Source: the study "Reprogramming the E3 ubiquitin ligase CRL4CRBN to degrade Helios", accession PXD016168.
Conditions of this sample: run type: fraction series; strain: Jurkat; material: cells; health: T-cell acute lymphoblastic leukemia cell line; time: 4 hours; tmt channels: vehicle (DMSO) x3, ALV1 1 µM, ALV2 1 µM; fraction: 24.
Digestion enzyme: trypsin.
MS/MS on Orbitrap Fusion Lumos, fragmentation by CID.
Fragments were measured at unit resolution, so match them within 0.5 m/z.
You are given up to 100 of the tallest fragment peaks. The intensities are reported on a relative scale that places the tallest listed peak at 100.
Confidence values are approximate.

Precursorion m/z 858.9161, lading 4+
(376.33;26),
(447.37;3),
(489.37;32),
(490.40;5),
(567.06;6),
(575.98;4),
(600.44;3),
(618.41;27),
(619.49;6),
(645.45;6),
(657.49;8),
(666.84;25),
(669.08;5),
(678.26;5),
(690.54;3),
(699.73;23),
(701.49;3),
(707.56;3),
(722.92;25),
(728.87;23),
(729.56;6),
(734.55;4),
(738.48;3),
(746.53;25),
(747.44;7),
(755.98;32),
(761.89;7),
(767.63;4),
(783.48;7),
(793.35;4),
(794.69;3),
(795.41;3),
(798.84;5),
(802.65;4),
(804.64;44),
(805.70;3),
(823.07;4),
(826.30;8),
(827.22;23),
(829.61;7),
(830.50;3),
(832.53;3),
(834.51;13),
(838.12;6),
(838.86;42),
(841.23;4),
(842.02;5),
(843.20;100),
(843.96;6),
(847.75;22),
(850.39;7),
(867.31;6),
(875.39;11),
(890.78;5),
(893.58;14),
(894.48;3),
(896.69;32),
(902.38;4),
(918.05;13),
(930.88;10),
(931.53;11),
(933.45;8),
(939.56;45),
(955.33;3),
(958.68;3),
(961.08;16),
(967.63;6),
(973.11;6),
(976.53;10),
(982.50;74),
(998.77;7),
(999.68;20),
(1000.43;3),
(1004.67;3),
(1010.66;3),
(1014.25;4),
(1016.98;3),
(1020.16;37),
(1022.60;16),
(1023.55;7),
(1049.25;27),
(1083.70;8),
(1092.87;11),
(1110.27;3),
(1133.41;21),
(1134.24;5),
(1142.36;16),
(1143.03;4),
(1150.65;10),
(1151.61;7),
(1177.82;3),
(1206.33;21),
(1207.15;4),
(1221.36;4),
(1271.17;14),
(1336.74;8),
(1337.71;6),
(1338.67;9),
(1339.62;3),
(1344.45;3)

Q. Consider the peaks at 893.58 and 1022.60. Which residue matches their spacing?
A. A residue mass of 129.04, that of glutamate (E), matches the observed gap of 129.02.

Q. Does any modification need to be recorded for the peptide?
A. Yes. Modification entry: a TMT 6/10/11-plex tag on the N-terminus, oxidation on M2, oxidation on M22 and a TMT 6/10/11-plex tag on K26.

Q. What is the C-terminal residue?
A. Lysine, K.

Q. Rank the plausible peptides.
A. {"(tmt)-VM(ox)ETSAQSSGDHQEQHVSVQEM(ox)QELK(tmt)": "99%"}

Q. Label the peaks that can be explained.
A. 376.33 [y1]; 489.37 [y2]; 618.41 [y3]; 746.53 [y4]; 893.58 [y5]; 1022.60 [y6]; 1150.65 [y7]; 1336.74 [y9]; 1338.67 [b11]; 930.88 [b15^2]; 999.68 [b16^2]; 666.84 [b16^3]; 1049.25 [b17^2]; 1092.87 [b18^2]; 728.87 [b18^3]; 1142.36 [b19^2]; 1206.33 [b20^2]; 804.64 [b20^3]; 847.75 [b21^3]; 896.69 [b22^3]; 939.56 [b23^3]; 982.50 [b24^3]; 1020.16 [b25^3]; 600.44 [y3-H2O]; 490.40 [y2 M+1]; 619.49 [y3 M+1]; 747.44 [y4 M+1]; 894.48 [y5 M+1]; 1023.55 [y6 M+1]; 1151.61 [y7 M+1]; 1337.71 [y9 M+1]; 1339.62 [b11 M+1]

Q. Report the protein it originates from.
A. Nucleoprotein TPR (TPR, P12270), residues 1455 to 1480.

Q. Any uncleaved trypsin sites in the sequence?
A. None were missed.

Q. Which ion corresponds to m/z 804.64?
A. m/z 804.64 is labelled b20^3, which refers to the first 20 residues (VMETSAQSSGDHQEQHVSVQ), charge 3+.

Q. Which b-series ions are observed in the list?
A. b11, b15, b16, b17, b18, b19, b20, b21, b22, b23, b24 and b25.